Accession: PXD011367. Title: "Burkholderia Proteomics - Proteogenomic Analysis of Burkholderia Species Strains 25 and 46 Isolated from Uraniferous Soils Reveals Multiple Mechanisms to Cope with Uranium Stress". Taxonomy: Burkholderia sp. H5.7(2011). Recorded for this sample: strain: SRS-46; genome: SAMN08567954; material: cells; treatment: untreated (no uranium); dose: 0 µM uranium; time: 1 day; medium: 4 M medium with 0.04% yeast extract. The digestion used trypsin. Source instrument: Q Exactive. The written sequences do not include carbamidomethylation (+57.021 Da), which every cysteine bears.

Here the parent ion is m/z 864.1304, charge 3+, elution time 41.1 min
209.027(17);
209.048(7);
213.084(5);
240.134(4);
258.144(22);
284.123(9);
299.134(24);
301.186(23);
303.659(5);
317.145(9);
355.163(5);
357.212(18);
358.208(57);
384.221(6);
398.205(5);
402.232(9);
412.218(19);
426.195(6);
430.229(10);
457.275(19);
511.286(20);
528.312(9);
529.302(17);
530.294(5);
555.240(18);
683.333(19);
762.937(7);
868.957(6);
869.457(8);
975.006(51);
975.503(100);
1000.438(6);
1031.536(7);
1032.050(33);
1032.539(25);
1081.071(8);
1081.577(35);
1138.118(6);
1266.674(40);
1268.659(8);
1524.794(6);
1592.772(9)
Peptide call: TASGIVIPDAAAEKPDQGEVLAVGPGK (fairly confident)
Modifications: none | Formula: C113H188N30O39 | Monoisotopic mass: 2589.3650 Da | Precursor error: +1.7 ppm | Bond coverage: 11 of 26 | Protein: Co-chaperonin GroES (groES_1, A0A081VBT9) | Position in protein: 21-47 | Stretches of unproven order: T1-G4, P8-D9, A10-K14, P15-V20, P25-K27
Fragment ions: 301.186: y3 | 358.208: y4 | 457.275: y5 | 528.312: y6 | 1266.674: y13 | 868.957: y18++ | 975.006: y20++ | 1031.536: y21++ | 1081.071: y22++ | 317.145: b4 | 430.229: b5 | 529.302: b6 | 975.503: b20++ | 1032.050: b21++ | 299.134: b4-H2O | 412.218: b5-H2O | 511.286: b6-H2O | 402.232: a5 | 240.134: int EK-H2O | 258.144: int EK | 284.123: int PDA | 355.163: int PDAA | 357.212: int SGIV | 426.195: int PDAAA | 555.240: int PDAAAE | 869.457: y18++ 13C